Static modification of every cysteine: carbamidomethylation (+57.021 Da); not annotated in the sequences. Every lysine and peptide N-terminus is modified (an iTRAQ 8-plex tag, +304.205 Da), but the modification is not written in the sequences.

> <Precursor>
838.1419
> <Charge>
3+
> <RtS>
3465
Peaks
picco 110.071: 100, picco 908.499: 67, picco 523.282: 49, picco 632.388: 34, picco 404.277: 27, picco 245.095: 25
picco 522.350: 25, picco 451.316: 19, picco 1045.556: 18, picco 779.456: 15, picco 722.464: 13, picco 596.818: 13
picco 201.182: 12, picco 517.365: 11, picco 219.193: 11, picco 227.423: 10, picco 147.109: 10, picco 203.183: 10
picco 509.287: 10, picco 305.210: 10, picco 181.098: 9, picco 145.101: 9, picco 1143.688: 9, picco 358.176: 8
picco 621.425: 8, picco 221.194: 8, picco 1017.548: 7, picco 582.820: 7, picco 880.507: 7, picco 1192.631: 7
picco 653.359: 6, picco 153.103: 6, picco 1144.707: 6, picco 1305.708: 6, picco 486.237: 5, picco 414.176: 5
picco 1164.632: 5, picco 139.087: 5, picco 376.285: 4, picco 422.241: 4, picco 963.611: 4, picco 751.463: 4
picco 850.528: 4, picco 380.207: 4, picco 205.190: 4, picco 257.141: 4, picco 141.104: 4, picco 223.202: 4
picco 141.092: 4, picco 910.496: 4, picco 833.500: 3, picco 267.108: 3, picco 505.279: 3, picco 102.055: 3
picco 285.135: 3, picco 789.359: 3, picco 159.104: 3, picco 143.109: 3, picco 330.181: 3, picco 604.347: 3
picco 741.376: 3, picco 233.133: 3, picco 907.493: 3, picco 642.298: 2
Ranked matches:
* VLDFEHFLPM[+15.9949]LQTVAK, high, 99%
Elemental formula: C103[13C]14H186N26[15N]2O30S | Precursor mass error: +0.7 ppm | Share of listed intensity explained: 74% | Bonds covered: 14 of 15 | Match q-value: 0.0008
Fragment annotation: Imm-E (102.055) | Imm-H (110.071) | internal PM[+15.9949] (245.095) | internal EH (267.108) | internal HF (285.135) | whole tag (305.210) | internal LPM[+15.9949] (358.176) | a1 (376.285) | b1 (404.277) | internal FEH (414.176) | y1 (451.316) | internal PM[+15.9949]LQ (486.237) | b2 (517.365) | y2 (522.350) | b6^2+ (523.282) | b7^2+ (596.818) | y8^2+ (604.347) | y3 (621.425) | b3 (632.388) | b8^2+ (653.359) | y4 (722.464) | a4 (751.463) | b4 (779.456) | y5-NH3 (833.500) | y5 (850.528) | a5 (880.507) | b5 (908.499) | y6 (963.611) | b6 (1045.556) | a7 (1164.632) | b7 (1192.631) | b8 (1305.708)

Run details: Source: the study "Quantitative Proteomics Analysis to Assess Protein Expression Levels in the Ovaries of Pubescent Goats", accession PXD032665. The material is from Capra hircus. Experimental condition: strain: Anhui white goat; material: ovary; itraq mix: prepubertal and pubertal ovaries. Proteins were proteolysed with trypsin. Instrument = Q Exactive HF.